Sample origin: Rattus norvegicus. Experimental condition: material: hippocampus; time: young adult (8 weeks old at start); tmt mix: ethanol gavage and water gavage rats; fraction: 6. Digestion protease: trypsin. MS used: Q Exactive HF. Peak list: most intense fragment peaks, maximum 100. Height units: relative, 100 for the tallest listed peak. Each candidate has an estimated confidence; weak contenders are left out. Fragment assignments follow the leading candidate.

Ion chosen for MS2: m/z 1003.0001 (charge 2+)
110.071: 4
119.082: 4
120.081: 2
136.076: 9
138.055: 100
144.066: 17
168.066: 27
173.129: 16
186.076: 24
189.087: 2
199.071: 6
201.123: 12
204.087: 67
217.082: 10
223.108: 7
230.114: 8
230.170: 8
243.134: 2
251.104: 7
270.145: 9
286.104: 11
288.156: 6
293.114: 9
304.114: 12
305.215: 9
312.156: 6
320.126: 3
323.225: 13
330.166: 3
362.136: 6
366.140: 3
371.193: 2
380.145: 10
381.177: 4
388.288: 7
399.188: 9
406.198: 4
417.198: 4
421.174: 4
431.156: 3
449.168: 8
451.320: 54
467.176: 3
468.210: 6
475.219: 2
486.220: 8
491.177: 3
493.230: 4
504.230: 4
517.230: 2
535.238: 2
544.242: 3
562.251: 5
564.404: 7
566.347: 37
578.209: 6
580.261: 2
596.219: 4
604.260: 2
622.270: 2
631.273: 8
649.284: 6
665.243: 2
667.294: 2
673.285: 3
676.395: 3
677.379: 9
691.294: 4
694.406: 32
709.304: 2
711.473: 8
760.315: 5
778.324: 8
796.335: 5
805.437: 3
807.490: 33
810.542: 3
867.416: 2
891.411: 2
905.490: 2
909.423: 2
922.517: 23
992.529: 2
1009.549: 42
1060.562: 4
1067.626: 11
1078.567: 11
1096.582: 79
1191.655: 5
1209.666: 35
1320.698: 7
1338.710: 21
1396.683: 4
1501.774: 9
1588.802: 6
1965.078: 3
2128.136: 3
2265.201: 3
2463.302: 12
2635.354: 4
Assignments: 451.32 (y1 +K(tmtpro)); 566.35 (y2 +D); 694.41 (y3 +Q); 807.49 (y4 +L); 922.52 (y5 +D); 1009.55 (y6 +S); 1096.58 (y7 +S); 1209.67 (y8 +L); 1338.71 (y9 +E); 1501.77 (y10 +Y); 1588.80 (y11 +S); 201.12 (b2 +SL); 288.16 (b3 +S); 417.20 (b4 +E); 504.23 (b5 +S); 667.29 (b6 +Y); 796.34 (b7 +E); 909.42 (b8 +L); 676.40 (y3-H2O); 677.38 (y3-NH3); 905.49 (y5-NH3); 992.53 (y6-NH3); 1078.57 (y7-H2O); 1191.66 (y8-H2O); 1320.70 (y9-H2O); 270.15 (b3-H2O); 399.19 (b4-H2O); 486.22 (b5-H2O); 649.28 (b6-H2O); 778.32 (b7-H2O); 891.41 (b8-H2O); 173.13 (a2); 189.09 (int. SE-CO); 199.07 (int. SE-H2O); 217.08 (int. SE); 223.11 (int. SY-CO); 243.13 (int. EL); 251.10 (int. SY); 286.10 (int. SES-H2O); 293.11 (int. YE); 304.11 (int. SES); 312.16 (int. LSE-H2O); 330.17 (int. LSE); 362.14 (int. ESY-H2O); 380.15 (int. ESY); 406.20 (int. YEL); 467.18 (int. SESY); 493.23 (int. SYEL); 136.08 (immonium Y); 305.22 (intact tag)
Ranking: {"SLSESYELSSDLQDK(tmtpro)": "confident"}
Modified residues: a TMTpro tag on K15; Theoretical neutral mass: 2003.9860 Da; Explained intensity: 59%; Bonds covered: 13 of 14; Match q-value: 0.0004; Organism: Rattus norvegicus; Neutral mass: 2003.986 Da